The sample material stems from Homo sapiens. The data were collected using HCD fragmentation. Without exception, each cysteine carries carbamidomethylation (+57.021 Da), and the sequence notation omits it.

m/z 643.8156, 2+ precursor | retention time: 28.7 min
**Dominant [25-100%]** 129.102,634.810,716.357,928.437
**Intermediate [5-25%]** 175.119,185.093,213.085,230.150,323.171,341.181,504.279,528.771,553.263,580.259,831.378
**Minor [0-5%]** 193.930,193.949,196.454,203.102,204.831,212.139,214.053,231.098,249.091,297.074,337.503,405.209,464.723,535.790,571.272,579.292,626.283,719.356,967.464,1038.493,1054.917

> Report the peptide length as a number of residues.
A total of 11 residues.

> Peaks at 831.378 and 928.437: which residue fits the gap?
Gap of 97.059 observed, consistent with residue mass 97.053 for proline (P).

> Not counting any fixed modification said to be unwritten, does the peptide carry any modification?
No, none to report.

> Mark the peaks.
y1+ +R	175.119
y3+ +TE	405.209
y4+ +V	504.279
y6+ +PD	716.357
y7+ +D	831.378
y8+ +P	928.437
y8++	464.723
y9++ +K	528.771
y10++ +T	579.292
b2+ +ET	231.098
b5+ +KPD	571.272
b2-H2O+	213.085
b3-H2O+	341.181
b5-H2O+	553.263
a2+	203.102
precursor-H2O++	634.810
TK-H2O internal	212.139
TK internal	230.150

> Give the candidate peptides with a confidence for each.
ETKPDPDVTER
Conf.: 99%

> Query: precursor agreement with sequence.
We calculate m/z 643.8148, so the error is +1.3 ppm.

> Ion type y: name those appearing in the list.
y1, y3, y4, y6, y7, y8, y9 and y10.

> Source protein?
Hemopexin (HPX, P02790), residues 39 to 49.

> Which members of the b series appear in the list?
b2 and b5.